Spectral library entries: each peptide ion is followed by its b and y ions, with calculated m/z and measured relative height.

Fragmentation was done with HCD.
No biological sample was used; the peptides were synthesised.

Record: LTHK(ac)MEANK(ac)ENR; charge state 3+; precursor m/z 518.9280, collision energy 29
175.119; 150 [y(1)] | 215.139; 30 [b(2)] | 294.659; 300 [y(4)^2+] | 327.176; 40 [b(5)^2+] | 351.680; 150 [y(5)^2+] | 352.198; 80 [b(3)]
387.199; 30 [y(6)^2+] | 391.697; 250 [b(6)^2+] | 418.204; 999 [y(3)] | 427.215; 110 [b(7)^2+] | 522.303; 440 [b(4)] | 569.290; 100 [b(9)^2+]
588.310; 849 [y(4)] | 653.344; 280 [b(5)] | 670.822; 120 [y(10)^2+] | 702.353; 819 [y(5)] | 721.346; 90 [y(11)^2+] | 773.390; 350 [y(6)]
782.387; 340 [b(6)] | 853.424; 260 [b(7)] | 902.433; 130 [y(7)] | 967.467; 190 [b(8)]

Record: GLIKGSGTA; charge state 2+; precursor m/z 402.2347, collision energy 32
171.113; 519 [b(2)] | 191.103; 380 [y(2)] | 248.124; 60 [y(3)] | 284.197; 140 [b(3)] | 392.178; 110 [y(5)] | 469.313; 70 [b(5)]
520.273; 949 [y(6)] | 556.345; 90 [b(6)] | 613.367; 410 [b(7)] | 633.357; 999 [y(7)] | 714.414; 90 [b(8)]

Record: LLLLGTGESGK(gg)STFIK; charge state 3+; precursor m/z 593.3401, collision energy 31
147.113; 160 [y(1)] | 227.175; 999 [b(2)] | 260.197; 100 [y(2)] | 340.259; 270 [b(3)] | 407.265; 60 [y(3)] | 447.756; 30 [y(7)^2+]
453.344; 20 [b(4)] | 491.272; 70 [y(8)^2+] | 508.313; 60 [y(4)] | 555.793; 20 [y(9)^2+] | 584.304; 160 [y(10)^2+] | 595.345; 170 [y(5)]
634.828; 240 [y(11)^2+] | 663.338; 749 [y(12)^2+] | 719.880; 629 [y(13)^2+] | 776.422; 569 [y(14)^2+] | 832.965; 80 [y(15)^2+] | 837.483; 50 [y(6)]
894.504; 160 [y(7)] | 981.536; 270 [y(8)] | 1110.579; 60 [y(9)] | 1167.600; 160 [y(10)] | 1268.648; 40 [y(11)] | 1325.670; 150 [y(12)]
1438.754; 10 [y(13)]

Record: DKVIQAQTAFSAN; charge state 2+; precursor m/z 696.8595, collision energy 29
133.061; 999 [y(1)] | 204.098; 500 [y(2)] | 244.129; 130 [b(2)] | 291.130; 290 [y(3)] | 343.198; 100 [b(3)] | 438.198; 170 [y(4)]
442.745; 150 [b(8)^2+] | 456.282; 270 [b(4)] | 584.340; 210 [b(5)] | 595.314; 90 [b(11)^2+] | 655.377; 140 [b(6)] | 783.436; 130 [b(7)]
884.484; 120 [b(8)] | 955.521; 360 [b(9)] | 1102.589; 150 [b(10)] | 1189.621; 120 [b(11)]

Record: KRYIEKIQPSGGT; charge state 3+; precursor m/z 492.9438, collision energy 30
120.066; 999 [y(1)] | 177.087; 174 [y(2)] | 285.203; 32 [b(2)] | 345.700; 32 [b(5)^2+] | 409.748; 222 [b(6)^2+] | 418.193; 285 [y(5)]
466.290; 285 [b(7)^2+] | 530.319; 555 [b(8)^2+] | 561.351; 63 [b(4)] | 578.846; 95 [b(9)^2+] | 622.362; 270 [b(10)^2+] | 650.872; 380 [b(11)^2+]
659.336; 159 [y(7)] | 679.383; 745 [b(12)^2+] | 690.393; 254 [b(5)] | 818.488; 95 [b(6)] | 931.572; 63 [b(7)] | 1059.631; 79 [b(8)]

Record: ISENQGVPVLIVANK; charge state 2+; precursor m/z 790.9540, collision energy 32
147.113; 20 [y(1)] | 201.123; 60 [b(2)] | 261.156; 100 [y(2)] | 330.166; 20 [b(3)] | 332.193; 180 [y(3)] | 427.279; 30 [y(8)^2+]
431.261; 290 [y(4)] | 444.209; 70 [b(4)] | 544.345; 120 [y(5)] | 572.267; 40 [b(5)] | 629.289; 30 [b(6)] | 657.429; 130 [y(6)]
728.357; 30 [b(7)] | 756.498; 20 [y(7)] | 853.551; 999 [y(8)] | 952.619; 70 [y(9)] | 1009.640; 300 [y(10)] | 1037.563; 10 [b(10)]
1137.699; 50 [y(11)] | 1251.742; 50 [y(12)]

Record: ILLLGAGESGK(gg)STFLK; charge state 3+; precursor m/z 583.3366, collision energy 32
147.113; 140 [y(1)] | 227.175; 999 [b(2)] | 260.197; 110 [y(2)] | 340.259; 210 [b(3)] | 407.265; 80 [y(3)] | 419.245; 20 [y(6)^2+]
447.756; 20 [y(7)^2+] | 453.344; 10 [b(4)] | 491.272; 80 [y(8)^2+] | 508.313; 80 [y(4)] | 555.793; 40 [y(9)^2+] | 584.304; 170 [y(10)^2+]
595.345; 220 [y(5)] | 619.822; 170 [y(11)^2+] | 648.333; 509 [y(12)^2+] | 704.875; 400 [y(13)^2+] | 761.417; 200 [y(14)^2+] | 817.959; 40 [y(15)^2+]
837.483; 60 [y(6)] | 894.504; 210 [y(7)] | 981.536; 370 [y(8)] | 1110.579; 80 [y(9)] | 1167.600; 240 [y(10)] | 1238.638; 60 [y(11)]
1295.659; 250 [y(12)] | 1408.743; 30 [y(13)]

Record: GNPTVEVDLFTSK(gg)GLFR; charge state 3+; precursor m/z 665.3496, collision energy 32
172.072; 280 [b(2)] | 175.119; 160 [y(1)] | 269.124; 20 [b(3)] | 322.187; 210 [y(2)] | 367.719; 50 [y(5)^2+] | 370.172; 40 [b(4)]
411.235; 170 [y(6)^2+] | 435.271; 80 [y(3)] | 461.759; 190 [y(7)^2+] | 469.241; 30 [b(5)] | 492.293; 699 [y(4)] | 535.293; 100 [y(8)^2+]
591.835; 70 [y(9)^2+] | 649.349; 70 [y(10)^2+] | 698.883; 80 [y(11)^2+] | 734.431; 280 [y(5)] | 763.404; 80 [y(12)^2+] | 812.938; 80 [y(13)^2+]
821.463; 669 [y(6)] | 863.462; 50 [y(14)^2+] | 911.989; 90 [y(15)^2+] | 922.510; 999 [y(7)] | 1069.579; 549 [y(8)] | 1182.663; 160 [y(9)]
1297.690; 280 [y(10)] | 1396.758; 120 [y(11)] | 1525.801; 80 [y(12)] | 1624.869; 20 [y(13)]

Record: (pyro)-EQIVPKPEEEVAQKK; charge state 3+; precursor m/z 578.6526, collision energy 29
147.113; 20 [y(1)] | 240.098; 170 [b(2)] | 275.208; 20 [y(2)] | 287.190; 10 [y(5)^2+] | 353.182; 509 [b(3)] | 403.266; 10 [y(3)]
452.250; 80 [b(4)] | 474.303; 40 [y(4)] | 529.280; 180 [y(9)^2+] | 581.293; 20 [b(10)^2+] | 593.327; 80 [y(10)^2+] | 641.854; 999 [y(11)^2+]
691.388; 250 [y(12)^2+] | 702.414; 20 [y(6)] | 747.930; 60 [y(13)^2+] | 831.457; 20 [y(7)] | 1057.552; 240 [y(9)]

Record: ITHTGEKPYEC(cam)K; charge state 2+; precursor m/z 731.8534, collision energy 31
147.113; 60 [y(1)] | 215.139; 40 [b(2)] | 307.143; 420 [y(2)] | 352.198; 230 [b(3)] | 436.186; 60 [y(3)] | 453.246; 140 [b(4)]
510.267; 30 [b(5)] | 556.258; 50 [y(9)^2+] | 578.785; 20 [b(10)^2+] | 599.249; 40 [y(4)] | 624.788; 999 [y(10)^2+] | 639.310; 120 [b(6)]
658.801; 140 [b(11)^2+] | 675.311; 509 [y(11)^2+] | 696.302; 370 [y(5)] | 767.405; 120 [b(7)] | 824.397; 130 [y(6)] | 953.440; 50 [y(7)]
1010.461; 440 [y(8)] | 1027.521; 40 [b(9)] | 1111.509; 470 [y(9)] | 1156.563; 160 [b(10)] | 1248.568; 100 [y(10)] | 1316.594; 40 [b(11)]

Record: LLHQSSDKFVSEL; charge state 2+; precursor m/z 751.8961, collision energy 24
132.102; 30 [y(1)] | 227.175; 30 [b(2)] | 261.145; 61 [y(2)] | 348.177; 197 [y(3)] | 364.234; 242 [b(3)] | 447.245; 76 [y(4)]
492.293; 136 [b(4)] | 528.777; 76 [b(9)^2+] | 578.311; 166 [b(10)^2+] | 579.325; 61 [b(5)] | 594.313; 30 [y(5)] | 621.828; 151 [b(11)^2+]
638.812; 999 [y(11)^2+] | 686.349; 545 [b(12)^2+] | 695.354; 197 [y(12)^2+] | 722.408; 30 [y(6)] | 781.384; 76 [b(7)] | 909.479; 76 [b(8)]
924.467; 45 [y(8)] | 1011.499; 151 [y(9)] | 1056.547; 76 [b(9)] | 1139.558; 121 [y(10)] | 1155.616; 318 [b(10)] | 1242.648; 91 [b(11)]
1276.617; 45 [y(11)]

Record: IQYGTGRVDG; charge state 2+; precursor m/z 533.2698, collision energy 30
191.066; 20 [y(2)] | 242.150; 450 [b(2)] | 405.213; 30 [b(3)] | 412.698; 20 [y(8)^2+] | 446.236; 10 [y(4)] | 476.728; 30 [y(9)^2+]
503.257; 60 [y(5)] | 604.305; 30 [y(6)] | 661.326; 300 [y(7)] | 824.390; 999 [y(8)] | 952.448; 50 [y(9)]

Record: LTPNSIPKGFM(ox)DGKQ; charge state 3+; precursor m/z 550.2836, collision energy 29
147.076; 264 [y(1)] | 215.139; 441 [b(2)] | 332.193; 118 [y(3)] | 447.220; 29 [y(4)] | 512.250; 646 [y(9)^2+] | 568.792; 88 [y(10)^2+]
594.255; 29 [y(5)] | 612.308; 352 [y(11)^2+] | 669.330; 441 [y(12)^2+] | 717.856; 999 [y(13)^2+] | 768.380; 59 [y(14)^2+] | 798.345; 88 [y(7)]
1023.493; 352 [y(9)]

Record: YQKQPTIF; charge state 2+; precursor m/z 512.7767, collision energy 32
166.086; 999 [y(1)] | 279.170; 370 [y(2)] | 292.129; 569 [b(2)] | 323.171; 60 [b(5)^2+] | 367.216; 20 [y(6)^2+] | 373.695; 300 [b(6)^2+]
420.224; 140 [b(3)] | 430.237; 50 [b(7)^2+] | 477.271; 509 [y(4)] | 548.283; 669 [b(4)] | 605.329; 50 [y(5)] | 733.424; 559 [y(6)]
746.383; 350 [b(6)] | 859.467; 130 [b(7)] | 861.483; 100 [y(7)]